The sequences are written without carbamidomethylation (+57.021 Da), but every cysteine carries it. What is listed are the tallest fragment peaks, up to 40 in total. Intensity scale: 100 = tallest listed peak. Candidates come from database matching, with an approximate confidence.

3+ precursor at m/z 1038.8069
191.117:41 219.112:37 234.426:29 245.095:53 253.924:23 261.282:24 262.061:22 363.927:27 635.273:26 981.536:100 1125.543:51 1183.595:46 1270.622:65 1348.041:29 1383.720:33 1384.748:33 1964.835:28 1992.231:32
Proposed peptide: AFMTDDGQPM(+15.99)PTEFFLSSDPSAIVEHTK
Confidence: 45%
Next best: AFM(+15.99)TDDGQPMPTEFFLSSDPSAIVEHTK, 15%
Explained peaks for the leading candidate: 981.536 y9+, 1270.622 y12+, 245.095 int. PM(+15.99), 1183.595 y11+, 191.117 a2+, 219.112 b2+, 1383.720 y13+

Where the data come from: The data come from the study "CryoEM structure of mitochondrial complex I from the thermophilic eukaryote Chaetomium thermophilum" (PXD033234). The sample derives from Thermochaetoides thermophila. Sample conditions: material: purified mitochondrial complex I. Cleaved with trypsin. Data were collected with HCD fragmentation on Orbitrap Fusion Lumos.